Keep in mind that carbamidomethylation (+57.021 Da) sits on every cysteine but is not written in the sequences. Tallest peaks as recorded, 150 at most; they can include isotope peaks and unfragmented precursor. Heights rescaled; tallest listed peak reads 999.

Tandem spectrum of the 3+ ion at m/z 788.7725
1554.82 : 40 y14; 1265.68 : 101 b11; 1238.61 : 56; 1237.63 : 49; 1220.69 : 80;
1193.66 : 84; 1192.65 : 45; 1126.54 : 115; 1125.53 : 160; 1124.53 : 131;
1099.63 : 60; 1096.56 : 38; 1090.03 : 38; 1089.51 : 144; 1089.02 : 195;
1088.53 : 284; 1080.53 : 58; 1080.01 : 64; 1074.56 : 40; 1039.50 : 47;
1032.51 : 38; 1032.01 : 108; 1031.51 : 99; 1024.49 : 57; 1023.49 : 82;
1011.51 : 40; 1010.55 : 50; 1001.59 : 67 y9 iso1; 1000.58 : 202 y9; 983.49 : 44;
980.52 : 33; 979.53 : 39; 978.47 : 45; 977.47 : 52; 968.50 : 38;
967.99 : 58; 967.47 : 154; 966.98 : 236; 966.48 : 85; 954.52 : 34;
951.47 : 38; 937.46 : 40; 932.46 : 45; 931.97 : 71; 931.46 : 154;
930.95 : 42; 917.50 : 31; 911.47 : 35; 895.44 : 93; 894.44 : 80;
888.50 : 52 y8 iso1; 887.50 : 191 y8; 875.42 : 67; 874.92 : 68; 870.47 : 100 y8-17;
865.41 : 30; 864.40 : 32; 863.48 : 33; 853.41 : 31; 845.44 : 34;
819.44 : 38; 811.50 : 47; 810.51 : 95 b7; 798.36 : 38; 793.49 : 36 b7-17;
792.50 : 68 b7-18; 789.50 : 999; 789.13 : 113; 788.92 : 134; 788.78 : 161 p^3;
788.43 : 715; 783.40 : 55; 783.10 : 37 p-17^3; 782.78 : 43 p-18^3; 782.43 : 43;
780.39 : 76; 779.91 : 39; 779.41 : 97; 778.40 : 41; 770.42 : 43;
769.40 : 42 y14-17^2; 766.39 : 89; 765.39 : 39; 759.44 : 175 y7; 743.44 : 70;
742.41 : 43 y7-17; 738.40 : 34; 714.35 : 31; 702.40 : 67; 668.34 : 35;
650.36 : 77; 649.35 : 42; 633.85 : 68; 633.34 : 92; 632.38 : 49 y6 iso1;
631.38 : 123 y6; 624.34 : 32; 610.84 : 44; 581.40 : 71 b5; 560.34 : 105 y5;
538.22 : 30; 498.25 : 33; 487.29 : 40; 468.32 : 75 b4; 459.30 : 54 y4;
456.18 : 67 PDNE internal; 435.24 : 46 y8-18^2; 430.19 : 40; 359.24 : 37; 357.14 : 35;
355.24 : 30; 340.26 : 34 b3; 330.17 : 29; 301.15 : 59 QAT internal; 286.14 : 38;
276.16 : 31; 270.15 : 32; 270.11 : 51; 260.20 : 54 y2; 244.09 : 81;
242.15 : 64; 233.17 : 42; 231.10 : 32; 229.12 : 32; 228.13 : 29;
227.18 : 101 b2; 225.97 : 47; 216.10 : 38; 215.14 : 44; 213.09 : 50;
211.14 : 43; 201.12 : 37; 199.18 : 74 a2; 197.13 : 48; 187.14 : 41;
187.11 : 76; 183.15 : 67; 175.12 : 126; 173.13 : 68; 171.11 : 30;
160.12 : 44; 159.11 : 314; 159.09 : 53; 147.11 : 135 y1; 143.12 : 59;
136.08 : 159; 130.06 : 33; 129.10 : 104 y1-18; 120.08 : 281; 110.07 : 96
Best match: ILLQLTQPDNEVIQQATAQLK
Probability correct: 99%
Also possible: none
Modified residues: none | Error: -4.4 ppm | Bond coverage: 14 of 20 | Order not fixed by the main ion series: T6-Q7, P8-E11, A18-Q19

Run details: The sample comes from Scophthalmus maximus. Recorded for this sample: material: liver lipid droplets; time: 48 hours post-injection; treatment: PBS injection (control). Enzymatic digestion was performed using trypsin. Note that the data were acquired on Q Exactive HF with HCD fragmentation.